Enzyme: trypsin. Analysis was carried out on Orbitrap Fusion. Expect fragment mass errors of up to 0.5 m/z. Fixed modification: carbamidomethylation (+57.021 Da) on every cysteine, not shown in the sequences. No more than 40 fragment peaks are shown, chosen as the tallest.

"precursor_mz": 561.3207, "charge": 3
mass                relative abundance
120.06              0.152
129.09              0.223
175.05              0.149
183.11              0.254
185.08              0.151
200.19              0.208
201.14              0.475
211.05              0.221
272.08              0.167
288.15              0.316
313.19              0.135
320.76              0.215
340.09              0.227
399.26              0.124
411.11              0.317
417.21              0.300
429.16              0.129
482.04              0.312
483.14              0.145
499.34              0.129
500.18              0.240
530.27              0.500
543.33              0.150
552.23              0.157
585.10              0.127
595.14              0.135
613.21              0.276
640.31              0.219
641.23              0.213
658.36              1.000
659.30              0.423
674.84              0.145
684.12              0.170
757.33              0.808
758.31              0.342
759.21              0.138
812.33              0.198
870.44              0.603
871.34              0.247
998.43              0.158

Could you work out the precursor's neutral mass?
1680.940 Da, obtained as 3 × (m/z − 1.00728).

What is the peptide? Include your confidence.
EVEAALAQLVQLELR
Reliability: 0.99

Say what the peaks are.
- y1, 175.05
- a2, 201.14
- b2-18, 211.05
- y2, 288.15
- b3-18, 340.09
- y3-18, 399.26
- b4-18, 411.11
- y3, 417.21
- b4, 429.16
- b5, 500.18
- y4, 530.27
- b6-18, 595.14
- b6, 613.21
- y5-18, 640.31
- y5, 658.36
- y5+i, 659.30
- y6, 757.33
- y6+i, 758.31
- b8, 812.33
- y7, 870.44
- y7+i, 871.34
- y8, 998.43